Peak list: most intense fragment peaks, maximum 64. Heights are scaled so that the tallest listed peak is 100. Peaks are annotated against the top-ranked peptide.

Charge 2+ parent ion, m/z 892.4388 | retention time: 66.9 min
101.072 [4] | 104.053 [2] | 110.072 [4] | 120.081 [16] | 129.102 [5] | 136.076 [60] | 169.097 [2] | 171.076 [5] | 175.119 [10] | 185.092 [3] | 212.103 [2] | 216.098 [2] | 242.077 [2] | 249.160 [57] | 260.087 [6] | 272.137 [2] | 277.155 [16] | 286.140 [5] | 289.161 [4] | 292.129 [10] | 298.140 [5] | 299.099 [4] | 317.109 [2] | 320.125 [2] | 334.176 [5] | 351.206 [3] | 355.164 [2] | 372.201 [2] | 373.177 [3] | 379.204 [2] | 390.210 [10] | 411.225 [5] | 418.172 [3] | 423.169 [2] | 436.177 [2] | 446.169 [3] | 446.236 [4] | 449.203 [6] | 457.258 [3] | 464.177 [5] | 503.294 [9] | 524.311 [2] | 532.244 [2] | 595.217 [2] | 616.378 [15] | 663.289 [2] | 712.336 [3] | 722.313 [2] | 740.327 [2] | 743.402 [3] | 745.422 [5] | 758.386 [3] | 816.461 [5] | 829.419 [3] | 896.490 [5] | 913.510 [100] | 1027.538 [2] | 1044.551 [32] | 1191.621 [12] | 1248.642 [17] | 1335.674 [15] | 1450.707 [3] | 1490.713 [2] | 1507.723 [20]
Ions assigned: 175.12 y_1 +R | 289.16 y_2 +N | 390.21 y_3 +T | 503.29 y_4 +L | 616.38 y_5 +L | 745.42 y_6 +E | 816.46 y_7 +A | 913.51 y_8 +P | 457.26 y_8^2 | 1044.55 y_9 +M | 1191.62 y_10 +F | 1248.64 y_11 +G | 1335.67 y_12 +S | 1450.71 y_13 +D | 1507.72 y_14 +G | 277.16 b_2 +YL | 334.18 b_3 +G | 449.20 b_4 +D | 740.33 b_7 +SGF | 272.14 y_2-NH3 | 372.20 y_3-H2O | 896.49 y_8-NH3 | 722.31 b_7-H2O | 249.16 a_2 | 712.34 a_7 | 169.10 int PA | 216.10 int TN | 242.08 int GDS-H2O | 260.09 int GDS | 286.14 int LGD | 292.13 int SGF | 298.14 int PAE | 317.11 int GDSG | 411.23 int PAEL | 423.17 int SGFM | 524.31 int PAELL | 104.05 immonium M | 120.08 immonium F | 136.08 immonium Y
Best hit: YLGDSGFMPAELLTNR (0.99)
Modifications: none
Molecular formula: C79H122N20O25S
Calculated monoisotopic mass: 1782.8611 Da
Explained intensity: 86%
Bond coverage: 14 of 15
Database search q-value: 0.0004
Source protein: Serine/threonine-protein phosphatase Pgam5, mitochondrial (Pgam5, O46084)
Location: 265-280
Taxon: Drosophila melanogaster
Neutral mass: 1782.863 Da
Order not shown by the fragments: Y1-L2

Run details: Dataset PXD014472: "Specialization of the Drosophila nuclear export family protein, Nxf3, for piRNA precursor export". In terms of species, the sample is from Drosophila melanogaster. Recorded for this sample: strain: w1118; material: ovary; genotype: wild type (control); time: 3-5 days old; treatment: Nxf3 immunoprecipitation; extract: anti-Nxf3 immunoprecipitate, on-bead trypsin digest. The digesting enzyme was trypsin. The peptide ions were fragmented by HCD; the mass spectrometer was Q Exactive HF.